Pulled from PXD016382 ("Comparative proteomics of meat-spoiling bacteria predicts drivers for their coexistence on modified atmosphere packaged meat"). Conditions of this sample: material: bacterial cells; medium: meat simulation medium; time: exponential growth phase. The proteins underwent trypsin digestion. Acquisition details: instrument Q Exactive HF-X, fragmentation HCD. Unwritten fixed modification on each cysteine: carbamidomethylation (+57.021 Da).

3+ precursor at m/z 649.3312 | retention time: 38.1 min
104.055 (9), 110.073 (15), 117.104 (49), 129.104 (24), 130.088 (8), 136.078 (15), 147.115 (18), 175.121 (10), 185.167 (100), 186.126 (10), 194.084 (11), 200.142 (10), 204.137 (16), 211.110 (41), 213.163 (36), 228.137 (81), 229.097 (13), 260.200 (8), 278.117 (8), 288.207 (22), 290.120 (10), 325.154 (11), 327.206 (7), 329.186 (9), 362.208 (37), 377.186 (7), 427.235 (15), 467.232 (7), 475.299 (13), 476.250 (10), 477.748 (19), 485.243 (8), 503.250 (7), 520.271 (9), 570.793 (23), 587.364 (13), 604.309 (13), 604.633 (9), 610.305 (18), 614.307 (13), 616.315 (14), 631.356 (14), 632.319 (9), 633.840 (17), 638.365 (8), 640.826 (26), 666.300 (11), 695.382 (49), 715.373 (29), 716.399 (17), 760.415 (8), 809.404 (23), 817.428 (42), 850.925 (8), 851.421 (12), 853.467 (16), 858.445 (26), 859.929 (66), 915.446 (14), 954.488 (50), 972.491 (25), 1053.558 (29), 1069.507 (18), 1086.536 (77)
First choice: VQTGMYNVVHGGNLNGTGK
Conf.: 99%
PTMs: none; Chemical formula: C82H132N26O27S; Intensity explained: 47%; Source protein: Penicillin-binding protein (CKN69_12300, A0A7Z8CXM4); Residues: 575-593; Order not fixed by the main ion series: V1-Q2, G4-M5, N7-V8, G11-L14, G16-T17
Annotation: y1 +K at 147.115; y2 +G at 204.137; y4 +GT at 362.208; y5 +N at 476.250; y9 at 817.428; y10 +H at 954.488; y10++ at 477.748; y11 +V at 1053.558; y13++ +NV at 633.840; y14++ +Y at 715.373; y16++ +GM at 809.404; y17++ +T at 859.929; b2 +VQ at 228.137; b3 +T at 329.186; y1-H2O at 129.104; y1-NH3 at 130.088; y2-H2O at 186.126; y17-H2O++ at 850.925; y17-NH3++ at 851.421; y18-NH3++ at 915.446; b2-NH3 at 211.110; a2 at 200.142; GGN internal at 229.097; YN internal at 278.117; TGM internal at 290.120; YNV internal at 377.186; immonium M at 104.055; immonium H at 110.073; immonium Y at 136.078